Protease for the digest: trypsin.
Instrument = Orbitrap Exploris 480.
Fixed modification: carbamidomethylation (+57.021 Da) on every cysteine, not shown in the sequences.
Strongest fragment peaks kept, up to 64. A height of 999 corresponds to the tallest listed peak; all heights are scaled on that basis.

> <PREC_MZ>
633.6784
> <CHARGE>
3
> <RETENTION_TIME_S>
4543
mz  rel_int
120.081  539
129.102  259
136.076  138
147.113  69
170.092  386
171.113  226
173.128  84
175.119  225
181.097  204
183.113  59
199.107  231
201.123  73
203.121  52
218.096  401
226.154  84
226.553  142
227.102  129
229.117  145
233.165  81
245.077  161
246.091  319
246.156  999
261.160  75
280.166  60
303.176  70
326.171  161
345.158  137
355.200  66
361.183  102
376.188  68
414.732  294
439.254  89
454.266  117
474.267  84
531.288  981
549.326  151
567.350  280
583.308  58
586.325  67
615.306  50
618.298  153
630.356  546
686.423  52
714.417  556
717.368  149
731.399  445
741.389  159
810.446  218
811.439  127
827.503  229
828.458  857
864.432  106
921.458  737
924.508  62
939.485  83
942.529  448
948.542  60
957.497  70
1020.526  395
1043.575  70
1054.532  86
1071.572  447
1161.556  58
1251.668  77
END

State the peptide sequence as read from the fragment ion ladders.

From precursor m/z 633.6784 and charge 3+, the neutral mass comes to 1898.013 Da.

From the C-terminus, the y series, with water plus one proton (19.018) as its origin:
y1 175.119: +156.101 = R
y2 246.156: +71.037 = A
y3 361.183: +115.027 = D
y4 474.267: +113.084 = L/I
y5 531.288: +57.021 = G
y6 630.356: +99.068 = V
y7 731.399: +101.043 = T
y8 828.458: +97.059 = P
y9 957.497: +129.039 = E
The last y ion falls 941.52 short of MH+, which corresponds to a stretch of undetermined residues

The b ions, taken from the N-terminus, build up from a proton (1.007):
b2 226.154: +225.147 = a gap that may be K + P (this step gives no order)
b3 355.200: +129.046 = E
b4 454.266: +99.066 = V
b5 567.350: +113.084 = L/I
b6 714.417: +147.067 = F
b7 827.503: +113.086 = L/I
b8 942.529: +115.026 = D
b9 1071.572: +129.043 = E

Reading, N- to C-terminus: <225.147>EVLFLDEPTVGLDAR (unresolved stretches are given as masses). Mass does not tell L from I, so L stands for either.

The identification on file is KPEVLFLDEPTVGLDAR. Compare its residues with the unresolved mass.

- KP: calculated 225.148, observed 225.147
Total: 1898.015 Da calculated, 1898.013 Da from the precursor.

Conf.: 99%
Fragment annotation: y1 175.119 | y2 246.156 | y3 361.183 | y3²⁺ 181.097 | y4 474.267 | y5 531.288 | y6 630.356 | y7 731.399 | y8 828.458 | y8²⁺ 414.732 | y9 957.497 | b2 226.154 | b3 355.200 | b4 454.266 | b5 567.350 | b6 714.417 | b7 827.503 | b8 942.529 | b9 1071.572 | y8-H2O 810.446 | y9-H2O 939.485 | b11-H2O 1251.668 | a6 686.423 | a9 1043.575 | int(GL) 171.113 | int(TV-CO) 173.128 | int(TV-H2O) 183.113 | int(PT) 199.107 | int(TV) 201.123 | int(PE) 227.102 | int(EV) 229.117 | int(LF-CO) 233.165 | int(DE) 245.077 | int(LF) 261.160 | int(PEV) 326.171 | int(FLD) 376.188 | int(PEVL) 439.254 | int(PTVGLD) 583.308 | int(PEVLF) 586.325 | imm F 120.081